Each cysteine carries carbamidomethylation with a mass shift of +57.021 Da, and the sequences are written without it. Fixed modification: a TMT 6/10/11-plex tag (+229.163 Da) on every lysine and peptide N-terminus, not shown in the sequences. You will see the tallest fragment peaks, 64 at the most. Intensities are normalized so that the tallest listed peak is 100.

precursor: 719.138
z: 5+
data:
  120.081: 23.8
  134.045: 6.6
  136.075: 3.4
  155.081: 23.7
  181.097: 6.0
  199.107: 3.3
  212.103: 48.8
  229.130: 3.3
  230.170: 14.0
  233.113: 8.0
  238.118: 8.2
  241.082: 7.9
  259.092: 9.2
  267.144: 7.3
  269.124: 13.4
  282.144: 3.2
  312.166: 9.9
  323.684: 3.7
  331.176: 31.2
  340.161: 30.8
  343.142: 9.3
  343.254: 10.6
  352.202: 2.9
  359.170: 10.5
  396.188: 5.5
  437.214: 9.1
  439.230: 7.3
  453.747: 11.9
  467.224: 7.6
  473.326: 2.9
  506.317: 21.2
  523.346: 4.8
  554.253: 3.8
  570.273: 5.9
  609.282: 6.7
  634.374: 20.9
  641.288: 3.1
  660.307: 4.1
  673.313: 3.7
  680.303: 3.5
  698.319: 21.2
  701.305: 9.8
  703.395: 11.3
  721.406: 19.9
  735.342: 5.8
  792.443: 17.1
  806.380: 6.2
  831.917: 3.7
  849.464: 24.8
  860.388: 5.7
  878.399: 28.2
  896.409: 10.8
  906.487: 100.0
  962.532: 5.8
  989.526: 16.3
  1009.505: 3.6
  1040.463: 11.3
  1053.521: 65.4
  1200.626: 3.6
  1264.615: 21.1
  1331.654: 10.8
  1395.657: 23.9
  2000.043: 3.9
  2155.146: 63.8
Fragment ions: 134.045 (y1 +D) | 233.113 (y2 +V) | 343.254 (b1 +L) | 506.317 (b2 +Y) | 634.374 (b3 +Q) | 721.406 (b4 +S) | 792.443 (b5 +A) | 849.464 (b6 +G) | 906.487 (b7 +G) | 1053.521 (b8 +M[Oxidation]) | 1264.615 (b11 +PGG) | 1395.657 (b12 +M) | 703.395 (b4-18) | 989.526 (b8-64) | 1200.626 (b11-64) | 1331.654 (b12-64) | 155.081 (int PG) | 181.097 (int PT-18) | 199.107 (int PT) | 212.103 (int PGG) | 241.082 (int EE-18) | 259.092 (int EE) | 269.124 (int PGGG) | 282.144 (int PPS) | 340.161 (int PGGGA) | 343.142 (int PGGM) | 359.170 (int PGGF) | 396.188 (int PPSGG) | 437.214 (int PGGGAP) | 467.224 (int PPSGGA) | 570.273 (int PTIEE) | 120.081 (Imm-F) | 136.075 (Imm-Y) | 230.170 (tag ion)
Peptide call: LYQSAGGM[Oxidation]PGGMPGGFPGGGAPPSGGASSGPTIEEVD
Confidence: fairly high, 90%
Alternatives: none close
Molecular formula: C151[13C]4H236N39[15N]O54S2
Monoisotopic mass: 3590.6497 Da
Share of listed intensity explained: 67%
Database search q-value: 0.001
Protein: Heat shock cognate 71 kDa protein (HSPA8, P11142)
Taxon: Homo sapiens
Measured neutral mass: 3590.654 Da
Order taken from the database: P9-G11, P13-E35

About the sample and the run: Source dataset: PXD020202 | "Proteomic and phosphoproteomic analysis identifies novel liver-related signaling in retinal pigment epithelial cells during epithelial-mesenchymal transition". The sample was sourced from Homo sapiens. The study examines early signaling and protein abundance changes during epithelial-mesenchymal transition of human induced pluripotent stem cell-derived retinal pigment epithelium monolayers. EMT was induced by enzymatic dissociation or by co-treatment with TGF-beta and TNF-alpha, and the proteome and phosphoproteome were measured at 1 hour and 12 hours. Ten samples were multiplexed with TMT 10-plex. Sample details: strain: hiPSC-derived retinal pigment epithelium (from IMR-90 fibroblast iPSCs); material: cells. Enzyme used for proteolysis: trypsin. Measured on Q Exactive. Peaks come from MaxQuant's processed lists, in which most multiply charged fragments are given as 1+.